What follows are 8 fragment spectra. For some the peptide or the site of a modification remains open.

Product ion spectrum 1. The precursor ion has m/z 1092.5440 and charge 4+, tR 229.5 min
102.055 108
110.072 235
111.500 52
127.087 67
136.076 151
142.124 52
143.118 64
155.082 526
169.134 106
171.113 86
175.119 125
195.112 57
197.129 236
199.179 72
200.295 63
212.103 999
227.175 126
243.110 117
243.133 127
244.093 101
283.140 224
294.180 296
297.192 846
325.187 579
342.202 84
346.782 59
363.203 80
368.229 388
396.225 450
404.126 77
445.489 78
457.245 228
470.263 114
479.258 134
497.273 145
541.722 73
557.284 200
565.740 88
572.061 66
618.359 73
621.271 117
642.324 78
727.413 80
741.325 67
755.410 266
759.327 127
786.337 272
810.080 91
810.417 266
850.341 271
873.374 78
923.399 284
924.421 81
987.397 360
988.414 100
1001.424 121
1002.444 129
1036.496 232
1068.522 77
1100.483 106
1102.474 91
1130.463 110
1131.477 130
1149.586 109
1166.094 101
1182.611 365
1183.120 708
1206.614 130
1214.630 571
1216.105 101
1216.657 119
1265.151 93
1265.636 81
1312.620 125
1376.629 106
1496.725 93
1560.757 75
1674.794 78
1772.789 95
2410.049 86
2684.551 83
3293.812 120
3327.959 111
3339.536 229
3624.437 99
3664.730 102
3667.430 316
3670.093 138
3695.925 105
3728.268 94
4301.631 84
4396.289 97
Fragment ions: 102.06 (Imm-E) | 110.07 (Imm-H) | 136.08 (Imm-Y) | 175.12 (y1) | 199.18 (a2) | 212.10 (int. PGG) | 227.18 (b2) | 283.14 (int. APGG) | 294.18 (int. PPV) | 325.19 (int. PGGI) | 342.20 (b3) | 396.23 (int. PGGIA) | 457.25 (int. PPVY) | 470.26 (b4) | 621.27 (y5) | 642.32 (int. PPVYGQ) | 741.33 (b6-H2O) | 759.33 (b6) | 810.08 (y21(3+)) | 850.34 (y7) | 873.37 (b7) | 923.40 (y8-CH4SO) | 987.40 (y8) | 1001.42 (b8) | 1100.48 (y9) | 1102.47 (a9) | 1130.46 (b9) | 1166.09 (y20(2+)) | 1214.63 (y21(2+)) | 1265.15 (y22(2+)) | 1376.63 (y11) | 1560.76 (y13)
Best match: LLDQC(cam)ENQELEAPGGIATPPVYGQLLALYLLHNDM(ox)NNAR
Certainty: highly likely, 90%
Formula: C190H300N52O62S2; Cleavages seen: 17 of 38

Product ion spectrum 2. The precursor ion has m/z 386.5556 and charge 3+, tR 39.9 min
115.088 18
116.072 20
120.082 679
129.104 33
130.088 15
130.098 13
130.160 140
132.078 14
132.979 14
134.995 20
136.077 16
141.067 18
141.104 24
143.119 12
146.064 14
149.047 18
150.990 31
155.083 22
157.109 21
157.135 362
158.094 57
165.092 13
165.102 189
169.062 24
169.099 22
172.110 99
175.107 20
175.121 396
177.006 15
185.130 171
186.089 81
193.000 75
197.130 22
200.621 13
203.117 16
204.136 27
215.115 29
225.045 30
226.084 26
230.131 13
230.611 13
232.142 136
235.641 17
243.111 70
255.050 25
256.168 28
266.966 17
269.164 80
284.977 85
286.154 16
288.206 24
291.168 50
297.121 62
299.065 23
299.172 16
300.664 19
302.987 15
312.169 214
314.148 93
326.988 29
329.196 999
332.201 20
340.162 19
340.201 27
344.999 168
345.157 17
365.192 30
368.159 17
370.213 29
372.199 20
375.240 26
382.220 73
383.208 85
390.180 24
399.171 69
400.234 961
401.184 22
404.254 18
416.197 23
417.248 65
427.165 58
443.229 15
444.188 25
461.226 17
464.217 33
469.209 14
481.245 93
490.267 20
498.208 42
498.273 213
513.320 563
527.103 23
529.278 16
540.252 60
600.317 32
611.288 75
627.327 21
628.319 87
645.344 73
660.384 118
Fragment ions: 120.08 (Imm-F) | 141.10 (int. AP-CO) | 155.08 (int. PG) | 157.11 (y1-H2O) | 157.14 (a2) | 158.09 (y1-NH3) | 165.10 (y3(2+)) | 169.10 (int. AP) | 175.12 (y1) | 185.13 (b2) | 186.09 (int. AN) | 200.62 (y4(2+)) | 215.12 (y2-NH3) | 232.14 (y2) | 243.11 (int. NQ) | 256.17 (b3) | 299.17 (int. LAN) | 312.17 (y3-NH3) | 314.15 (int. ANQ) | 329.20 (y3) | 332.20 (int. FLA) | 370.21 (b4) | 383.21 (y4-NH3) | 390.18 (int. NQF) | 400.23 (y4) | 481.25 (b5-NH3) | 498.27 (b5) | 513.32 (y5) | 627.33 (b6-H2O) | 628.32 (b6-NH3) | 645.34 (b6) | 660.38 (y6)
Best match: ALANQFLAPGR
Certainty: almost certain, 99%
Formula: C52H84N16O14; Cleavages seen: 9 of 10

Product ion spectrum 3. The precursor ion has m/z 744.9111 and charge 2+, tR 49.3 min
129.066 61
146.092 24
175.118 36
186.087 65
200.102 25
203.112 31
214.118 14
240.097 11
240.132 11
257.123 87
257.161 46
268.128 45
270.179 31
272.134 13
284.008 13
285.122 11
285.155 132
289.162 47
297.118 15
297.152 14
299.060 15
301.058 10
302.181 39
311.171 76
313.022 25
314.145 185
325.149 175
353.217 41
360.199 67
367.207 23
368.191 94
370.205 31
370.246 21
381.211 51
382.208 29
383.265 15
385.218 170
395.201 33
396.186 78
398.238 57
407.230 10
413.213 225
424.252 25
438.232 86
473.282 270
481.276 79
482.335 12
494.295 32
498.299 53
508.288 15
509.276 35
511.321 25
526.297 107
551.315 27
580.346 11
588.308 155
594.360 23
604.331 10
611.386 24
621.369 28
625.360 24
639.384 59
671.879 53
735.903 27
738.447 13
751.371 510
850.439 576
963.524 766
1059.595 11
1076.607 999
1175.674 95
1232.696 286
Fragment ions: 129.07 (b2) | 175.12 (y1) | 186.09 (int. QG) | 200.10 (int. AQ) | 240.10 (b3-NH3) | 257.12 (b3) | 270.18 (int. GVI) | 272.13 (y2-NH3) | 285.16 (int. QGV) | 289.16 (y2) | 297.12 (b4-NH3) | 314.15 (b4) | 360.20 (y3) | 383.27 (int. GVIL) | 385.22 (a5) | 395.20 (b5-H2O) | 396.19 (b5-NH3) | 398.24 (int. QGVI) | 413.21 (b5) | 473.28 (y4) | 498.30 (a6) | 508.29 (b6-H2O) | 509.28 (b6-NH3) | 526.30 (b6) | 588.31 (y5) | 611.39 (a7) | 621.37 (b7-H2O) | 639.38 (b7) | 671.88 (y12-H2O(2+)) | 735.90 (precursor-H2O(2+)) | 738.45 (b8) | 751.37 (y6) | 850.44 (y7) | 963.52 (y8) | 1076.61 (y9) | 1175.67 (y10) | 1232.70 (y11)
Best match: GAQGVILVYDIANR
Certainty: almost certain, 99%
Formula: C66H109N19O20; Cleavages seen: 12 of 13

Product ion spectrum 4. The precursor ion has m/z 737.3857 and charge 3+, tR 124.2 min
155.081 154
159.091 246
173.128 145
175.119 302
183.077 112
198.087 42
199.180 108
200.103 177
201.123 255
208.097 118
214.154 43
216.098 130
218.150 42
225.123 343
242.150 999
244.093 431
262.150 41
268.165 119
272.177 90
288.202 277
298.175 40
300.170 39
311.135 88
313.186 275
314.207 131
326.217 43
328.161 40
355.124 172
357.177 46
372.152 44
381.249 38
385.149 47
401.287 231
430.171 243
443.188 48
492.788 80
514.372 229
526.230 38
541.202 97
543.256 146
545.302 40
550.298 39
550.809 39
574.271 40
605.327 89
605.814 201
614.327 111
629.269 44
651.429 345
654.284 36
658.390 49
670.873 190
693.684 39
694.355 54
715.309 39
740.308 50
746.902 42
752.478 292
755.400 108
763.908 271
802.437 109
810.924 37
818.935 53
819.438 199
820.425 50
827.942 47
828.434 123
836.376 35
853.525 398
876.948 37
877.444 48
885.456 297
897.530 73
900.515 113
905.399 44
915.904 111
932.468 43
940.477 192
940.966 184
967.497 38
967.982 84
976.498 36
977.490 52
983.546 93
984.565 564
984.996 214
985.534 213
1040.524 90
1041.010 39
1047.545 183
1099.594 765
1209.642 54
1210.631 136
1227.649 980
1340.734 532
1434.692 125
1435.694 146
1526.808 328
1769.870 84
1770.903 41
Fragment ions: 159.09 (Imm-W) | 175.12 (y1) | 200.10 (int. QA) | 214.15 (a2) | 216.10 (int. QN(deam)-CO) | 225.12 (b2-NH3) | 242.15 (b2) | 244.09 (int. QN(deam)) | 272.18 (int. WL-CO) | 288.20 (y2) | 300.17 (int. WL) | 313.19 (b3) | 326.22 (y5(2+)) | 328.16 (int. QAQ) | 357.18 (int. LQD) | 372.15 (int. QN(deam)Q) | 401.29 (y3) | 430.17 (int. N(deam)QW) | 443.19 (int. QAQN(deam)) | 492.79 (y8(2+)) | 514.37 (y4) | 543.26 (int. N(deam)QWL) | 550.30 (y9(2+)) | 605.33 (y10-H2O(2+)) | 605.81 (y10-NH3(2+)) | 614.33 (y10(2+)) | 651.43 (y5) | 670.87 (y11(2+)) | 752.48 (y6) | 755.40 (y12-NH3(2+)) | 763.91 (y12(2+)) | 818.94 (y13-H2O(2+)) | 819.44 (y13-NH3(2+)) | 827.94 (y13(2+)) | 853.53 (y7) | 876.95 (y14-NH3(2+)) | 877.44 (y14-NH3(2+) isotope) | 885.46 (y14(2+)) | 940.48 (y15-H2O(2+)) | 940.97 (y15-NH3(2+)) | 976.50 (y16-NH3(2+)) | 984.57 (y8) | 985.00 (y16(2+)) | 1040.52 (y17-NH3(2+)) | 1099.59 (y9) | 1209.64 (y10-H2O) | 1210.63 (y10-NH3) | 1227.65 (y10) | 1340.73 (y11) | 1526.81 (y12)
Best match: LQAQN(deam)QWLQDMTTHLILR
Certainty: more likely than not, 75%
Alternative assignments: LQAQNQ(deam)WLQDMTTHLILR - less likely, 25%
These differ only in where the modification sits.

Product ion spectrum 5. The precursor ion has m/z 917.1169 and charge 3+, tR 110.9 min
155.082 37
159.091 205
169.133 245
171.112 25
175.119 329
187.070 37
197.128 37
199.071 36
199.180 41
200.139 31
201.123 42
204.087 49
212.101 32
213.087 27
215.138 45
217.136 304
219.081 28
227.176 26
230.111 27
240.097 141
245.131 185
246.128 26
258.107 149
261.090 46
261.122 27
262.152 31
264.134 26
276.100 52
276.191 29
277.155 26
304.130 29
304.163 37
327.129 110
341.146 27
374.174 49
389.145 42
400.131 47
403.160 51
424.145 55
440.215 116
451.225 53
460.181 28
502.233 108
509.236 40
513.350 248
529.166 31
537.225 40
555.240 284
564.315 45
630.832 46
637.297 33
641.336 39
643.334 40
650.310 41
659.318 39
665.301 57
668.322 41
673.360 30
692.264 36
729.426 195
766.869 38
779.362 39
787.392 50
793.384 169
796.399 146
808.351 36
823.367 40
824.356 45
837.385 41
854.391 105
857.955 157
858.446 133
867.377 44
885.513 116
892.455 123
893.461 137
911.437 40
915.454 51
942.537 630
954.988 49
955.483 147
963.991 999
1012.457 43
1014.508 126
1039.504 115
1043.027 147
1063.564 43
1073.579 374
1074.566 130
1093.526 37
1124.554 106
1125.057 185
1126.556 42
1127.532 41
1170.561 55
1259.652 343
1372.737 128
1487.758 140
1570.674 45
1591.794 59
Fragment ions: 159.09 (Imm-W) | 175.12 (y1) | 200.14 (y3-NH3(2+)) | 213.09 (int. PN(deam)) | 217.14 (a2) | 230.11 (int. EQ-CO) | 240.10 (int. EQ-H2O) | 245.13 (b2) | 258.11 (int. EQ) | 261.09 (int. ME) | 327.13 (int. PN(deam)N) | 374.17 (b3) | 389.15 (int. MEQ) | 440.22 (int. PN(deam)NI) | 502.23 (b4) | 513.35 (y4) | 555.24 (int. PN(deam)NID) | 637.30 (a5) | 665.30 (b5) | 668.32 (int. PN(deam)NIDI) | 729.43 (y6) | 823.37 (b7) | 857.96 (y15(2+)) | 885.51 (y8) | 911.44 (precursor-NH3(3+)) | 915.45 (y16(2+)) | 942.54 (y9) | 954.99 (y17-H2O(2+)) | 955.48 (y17-NH3(2+)) | 963.99 (y17(2+)) | 1014.51 (y18(2+)) | 1043.03 (y19(2+)) | 1073.58 (y10) | 1124.55 (y20(2+)) | 1125.06 (y20(2+) isotope) | 1259.65 (y11) | 1372.74 (y12) | 1487.76 (y13)
Best match: LMEQYGTPN(deam)NIDIWMGGVSEPLKR
Certainty: more likely than not, 70%
Alternative assignments: LMEQYGTPNN(deam)IDIWMGGVSEPLKR - less likely, 30%
These differ only in where the modification sits.

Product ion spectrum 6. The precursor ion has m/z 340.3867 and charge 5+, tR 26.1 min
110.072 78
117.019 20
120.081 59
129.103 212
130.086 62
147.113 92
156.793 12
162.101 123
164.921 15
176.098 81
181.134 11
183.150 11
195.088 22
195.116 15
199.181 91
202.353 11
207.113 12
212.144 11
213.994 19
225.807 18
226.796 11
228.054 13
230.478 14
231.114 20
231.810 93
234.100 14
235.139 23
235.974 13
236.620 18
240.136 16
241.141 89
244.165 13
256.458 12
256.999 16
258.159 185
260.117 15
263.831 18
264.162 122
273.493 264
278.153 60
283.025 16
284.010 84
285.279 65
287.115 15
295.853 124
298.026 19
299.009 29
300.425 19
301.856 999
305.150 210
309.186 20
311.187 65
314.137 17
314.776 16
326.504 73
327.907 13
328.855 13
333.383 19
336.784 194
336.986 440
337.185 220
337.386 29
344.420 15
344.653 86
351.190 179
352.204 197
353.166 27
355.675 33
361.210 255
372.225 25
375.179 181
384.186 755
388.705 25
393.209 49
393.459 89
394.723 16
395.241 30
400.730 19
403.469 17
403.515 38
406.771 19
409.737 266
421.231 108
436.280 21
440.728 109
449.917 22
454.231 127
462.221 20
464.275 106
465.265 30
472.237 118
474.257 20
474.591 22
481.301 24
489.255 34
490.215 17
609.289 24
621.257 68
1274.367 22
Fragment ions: 110.07 (Imm-H) | 129.10 (y1-H2O) | 130.09 (y1-NH3) | 147.11 (y1) | 176.10 (b3(2+)) | 195.09 (int. GH) | 236.62 (y4(2+)) | 241.14 (b6(3+)) | 256.46 (y7(3+)) | 273.49 (b7(3+)) | 278.15 (y2) | 305.15 (y5(2+)) | 311.19 (b8(3+)) | 326.50 (y9(3+)) | 336.78 (precursor-H2O(5+)) | 336.99 (precursor-NH3(5+)) | 337.19 (precursor-NH3(5+) isotope) | 337.39 (precursor-NH3(5+) 2nd isotope) | 351.19 (b3) | 352.20 (b6-H2O(2+)) | 355.68 (y6(2+)) | 361.21 (b6(2+)) | 375.18 (y7-H2O(2+)) | 384.19 (y7(2+)) | 400.73 (b7-H2O(2+)) | 409.74 (b7(2+)) | 436.28 (a4) | 440.73 (y8(2+)) | 449.92 (y12(3+)) | 464.28 (b4) | 472.24 (y4) | 474.26 (b13(3+)) | 474.59 (b13(3+) isotope) | 489.26 (y9(2+)) | 609.29 (y5)
Best match: RGHIKEPLGTHGHMK
Certainty: almost certain, 99%
Formula: C73H120N26O19S; Cleavages seen: 10 of 14

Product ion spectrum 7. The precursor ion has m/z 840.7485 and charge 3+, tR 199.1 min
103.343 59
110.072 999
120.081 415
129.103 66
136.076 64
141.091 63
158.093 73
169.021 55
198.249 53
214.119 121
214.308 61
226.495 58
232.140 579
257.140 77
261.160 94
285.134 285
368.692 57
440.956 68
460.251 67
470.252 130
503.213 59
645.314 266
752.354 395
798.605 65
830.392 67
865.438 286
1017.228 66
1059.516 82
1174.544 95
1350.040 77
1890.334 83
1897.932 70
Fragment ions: 110.07 (Imm-H) | 120.08 (Imm-F) | 136.08 (Imm-Y) | 158.09 (y1-NH3) | 214.12 (b2) | 232.14 (y2) | 257.14 (int. FH-CO) | 261.16 (int. FI) | 285.13 (int. FH) | 460.25 (y4) | 645.31 (b5) | 752.35 (y6) | 865.44 (y7) | 1059.52 (y9) | 1174.54 (y10)
Best match: VNFHFILFN(deam)NVDGHLYELDGR
Certainty: about even, 45%
Alternative assignments: VNFHFILFNN(deam)VDGHLYELDGR - about even, 45%
These differ only in where the modification sits.

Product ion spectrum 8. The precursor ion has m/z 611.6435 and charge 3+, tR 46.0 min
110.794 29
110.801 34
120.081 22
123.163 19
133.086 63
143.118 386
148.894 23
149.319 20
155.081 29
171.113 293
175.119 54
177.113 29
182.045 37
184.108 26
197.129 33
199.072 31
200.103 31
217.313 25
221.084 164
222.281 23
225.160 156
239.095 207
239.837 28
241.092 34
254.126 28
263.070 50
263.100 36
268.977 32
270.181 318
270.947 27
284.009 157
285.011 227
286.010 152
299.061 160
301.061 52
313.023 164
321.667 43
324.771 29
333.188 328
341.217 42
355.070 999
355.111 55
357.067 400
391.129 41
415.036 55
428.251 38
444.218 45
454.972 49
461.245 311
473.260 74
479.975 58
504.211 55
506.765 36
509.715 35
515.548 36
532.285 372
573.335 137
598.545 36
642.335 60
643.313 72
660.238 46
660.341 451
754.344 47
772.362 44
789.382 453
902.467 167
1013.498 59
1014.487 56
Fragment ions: 143.12 (a2) | 171.11 (b2) | 175.12 (y1) | 200.10 (int. QA) | 263.07 (int. DM(ox)) | 270.18 (b3) | 321.67 (y6-H2O(2+)) | 333.19 (y3) | 341.22 (b4) | 391.13 (int. DM(ox)Q) | 428.25 (b5) | 444.22 (y4-NH3) | 461.25 (y4) | 504.21 (int. LDM(ox)Q) | 506.77 (y9-H2O(2+)) | 532.29 (y5) | 642.34 (y6-H2O) | 643.31 (y6-NH3) | 660.34 (y6) | 772.36 (y7-NH3) | 789.38 (y7) | 902.47 (y8) | 1013.50 (y9-NH3)
Best match: GLVASLDM(ox)QLEQAQGTR
Certainty: almost certain, 99%
Formula: C75H129N23O28S; Cleavages seen: 11 of 16

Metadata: Organism of origin: Homo sapiens. Proteins were cut into peptides with trypsin. The spectra were recorded with HCD fragmentation.